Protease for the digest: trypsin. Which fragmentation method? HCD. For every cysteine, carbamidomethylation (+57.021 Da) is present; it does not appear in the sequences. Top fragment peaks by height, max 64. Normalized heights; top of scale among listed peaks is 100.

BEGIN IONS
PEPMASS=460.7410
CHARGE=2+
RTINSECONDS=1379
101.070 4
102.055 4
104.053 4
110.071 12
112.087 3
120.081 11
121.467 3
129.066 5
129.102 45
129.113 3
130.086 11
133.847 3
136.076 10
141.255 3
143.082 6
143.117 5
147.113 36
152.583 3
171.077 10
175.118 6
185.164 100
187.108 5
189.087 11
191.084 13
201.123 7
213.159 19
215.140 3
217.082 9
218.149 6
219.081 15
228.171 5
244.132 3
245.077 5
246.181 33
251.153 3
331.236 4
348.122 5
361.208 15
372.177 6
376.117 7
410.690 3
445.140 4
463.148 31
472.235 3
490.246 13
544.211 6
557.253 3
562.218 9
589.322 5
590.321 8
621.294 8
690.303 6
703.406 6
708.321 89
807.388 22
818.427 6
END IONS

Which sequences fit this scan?
IVSMEDVK - 0.99

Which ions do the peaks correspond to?
| m/z | ion |
|---|---|
| 147.113 | y1 |
| 246.181 | y2 |
| 361.208 | y3 |
| 490.246 | y4 |
| 621.294 | y5 |
| 708.321 | y6 |
| 807.388 | y7 |
| 213.159 | b2 |
| 129.102 | y1-H2O |
| 130.086 | y1-NH3 |
| 228.171 | y2-H2O |
| 472.235 | y4-H2O |
| 185.164 | a2 |
| 187.108 | int(VS) |
| 191.084 | int(SM-CO) |
| 217.082 | int(ED-CO) |
| 219.081 | int(SM) |
| 245.077 | int(ED) |
| 348.122 | int(SME) |
| 376.117 | int(MED) |
| 463.148 | int(SMED) |
| 102.055 | E immonium |
| 104.053 | M immonium |

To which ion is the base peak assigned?
The ion at m/z 185.164 is a2, corresponding to the first 2 residues (IV), charge 1+, minus CO.